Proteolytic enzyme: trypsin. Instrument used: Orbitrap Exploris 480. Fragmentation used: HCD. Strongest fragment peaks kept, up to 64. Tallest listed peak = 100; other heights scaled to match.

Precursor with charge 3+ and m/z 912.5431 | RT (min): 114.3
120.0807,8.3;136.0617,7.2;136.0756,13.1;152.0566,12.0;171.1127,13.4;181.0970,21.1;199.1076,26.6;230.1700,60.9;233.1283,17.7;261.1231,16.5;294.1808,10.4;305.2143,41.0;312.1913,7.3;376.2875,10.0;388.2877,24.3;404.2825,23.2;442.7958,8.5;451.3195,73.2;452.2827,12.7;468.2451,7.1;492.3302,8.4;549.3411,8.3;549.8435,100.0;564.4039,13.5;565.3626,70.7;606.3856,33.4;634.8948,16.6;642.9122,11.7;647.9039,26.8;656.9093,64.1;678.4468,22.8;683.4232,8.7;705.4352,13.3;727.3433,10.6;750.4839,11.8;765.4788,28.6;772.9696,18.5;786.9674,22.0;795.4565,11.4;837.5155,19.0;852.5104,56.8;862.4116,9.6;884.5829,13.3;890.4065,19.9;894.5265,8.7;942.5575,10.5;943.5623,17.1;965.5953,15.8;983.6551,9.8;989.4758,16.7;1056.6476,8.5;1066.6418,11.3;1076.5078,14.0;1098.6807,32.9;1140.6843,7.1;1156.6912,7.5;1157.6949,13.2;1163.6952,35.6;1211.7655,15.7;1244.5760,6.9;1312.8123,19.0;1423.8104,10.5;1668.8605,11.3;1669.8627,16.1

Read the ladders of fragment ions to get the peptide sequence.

Precursor neutral mass is 2734.607 Da (m/z 912.5431, charge state 3+).

y series, read from the C-terminus, beginning at water plus a proton (19.018):
y1 451.3195: +432.3017 = K(+304.21)
y2 565.3626: +114.0431 = N
y3 678.4468: +113.0842 = L/I
y4 765.4788: +87.0320 = S
y5 852.5104: +87.0316 = S
y6 965.5953: +113.0849 = L/I
y7 1066.6418: +101.0465 = T
y8 1163.6952: +97.0534 = P
y10 1423.8104: +260.1152 = a mass that would fit L/I + M(+15.99), or P + Y
Delta (MH+ - last y): 1311.80 = a gap of unknown composition

The b series is read from the N-terminus and starts from a proton (1.007):
b1 452.2827: +451.2754 = F with the terminal +304.21
b2 884.5829: +432.3002 = K(+304.21)
b3 983.6551: +99.0722 = V
b4 1098.6807: +115.0256 = D
b5 1211.7655: +113.0848 = L/I
b6 1312.8123: +101.0468 = T

Sequence with mass gaps: (+304.21)-FK(+304.21)VDLT<gap 260.1152>PTLSSLNK(+304.21). Any L could be I.

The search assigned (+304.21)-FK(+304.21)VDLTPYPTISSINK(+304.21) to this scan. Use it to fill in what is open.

- PY: calculated 260.116, observed 260.1152
Its calculated mass is 2734.609 Da, and the precursor gives 2734.607.

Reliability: 99%
What each peak is: 549.8435 b4++, 451.3195 y1, 565.3626 y2, 656.9093 b6++, 852.5104 y5, 305.2143 intact tag, 1163.6952 y8, 606.3856 b5++, 1098.6807 b4, 765.4788 y4, 647.9039 b6-H2O++, 199.1076 internal-TP, 678.4468 y3, 786.9674 b8++, 181.0970 internal-TP-H2O, 1312.8123 b6, 233.1283 internal-PY-CO, 261.1231 internal-PY, 965.5953 y6, 1211.7655 b5, 171.1127 internal-TP-CO, 884.5829 b2, 705.4352 b7++, 136.0756 imm(Y), 452.2827 b1, 1066.6418 y7, 942.5575 b11++, 1423.8104 y10, 294.1808 internal-LTP-H2O, 983.6551 b3, 442.7958 b2++, 492.3302 b3++, 120.0807 imm(F), 312.1913 internal-LTP